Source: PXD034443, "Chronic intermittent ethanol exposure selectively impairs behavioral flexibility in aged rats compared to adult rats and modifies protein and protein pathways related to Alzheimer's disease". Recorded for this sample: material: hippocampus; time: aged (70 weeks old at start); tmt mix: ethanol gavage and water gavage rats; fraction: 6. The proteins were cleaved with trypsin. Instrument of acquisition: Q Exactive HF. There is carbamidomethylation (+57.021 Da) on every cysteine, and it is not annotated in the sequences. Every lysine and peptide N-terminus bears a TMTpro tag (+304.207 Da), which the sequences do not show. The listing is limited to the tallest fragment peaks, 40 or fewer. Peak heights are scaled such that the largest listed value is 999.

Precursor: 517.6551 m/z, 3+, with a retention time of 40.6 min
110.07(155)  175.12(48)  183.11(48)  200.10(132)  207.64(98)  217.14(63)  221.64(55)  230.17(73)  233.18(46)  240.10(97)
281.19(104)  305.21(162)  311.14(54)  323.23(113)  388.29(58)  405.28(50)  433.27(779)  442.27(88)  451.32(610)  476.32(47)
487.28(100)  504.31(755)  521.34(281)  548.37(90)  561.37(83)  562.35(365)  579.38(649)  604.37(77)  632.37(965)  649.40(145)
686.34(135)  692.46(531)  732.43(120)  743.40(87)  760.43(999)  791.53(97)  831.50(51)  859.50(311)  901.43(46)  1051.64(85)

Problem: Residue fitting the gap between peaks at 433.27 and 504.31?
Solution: gap=71.04; residue=alanine (A); residue mass=71.04

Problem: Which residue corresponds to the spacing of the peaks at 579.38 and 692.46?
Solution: That is a gap of 113.08, so it matches leucine or isoleucine (L/I) (residue mass 113.08).

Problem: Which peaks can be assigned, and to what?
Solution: 451.32 is y1 +K, 579.38 is y2 +Q, 692.46 is y3 +I, 791.53 is y4 +V, 433.27 is b1 +Q, 504.31 is b2 +A, 632.37 is b3 +Q, 760.43 is b4 +Q, 859.50 is b5 +V, 561.37 is y2-H2O, 562.35 is y2-NH3, 487.28 is b2-NH3, 743.40 is b4-NH3, 405.28 is a1, 476.32 is a2, 604.37 is a3, 732.43 is a4, 831.50 is a5, 200.10 is int(AQ), 305.21 is cleaved tag

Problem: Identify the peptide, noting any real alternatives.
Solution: QAQQVIQK
Reliability: 99%
Lower-ranked matches: none found

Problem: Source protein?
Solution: Regulatory associated protein of MTOR, complex 1 (Rptor, D3ZDU2), residues 1019 to 1026.

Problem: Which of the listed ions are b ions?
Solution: b1, b2, b3, b4 and b5.

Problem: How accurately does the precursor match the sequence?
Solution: The expected m/z is 517.6552, making the error -0.2 ppm.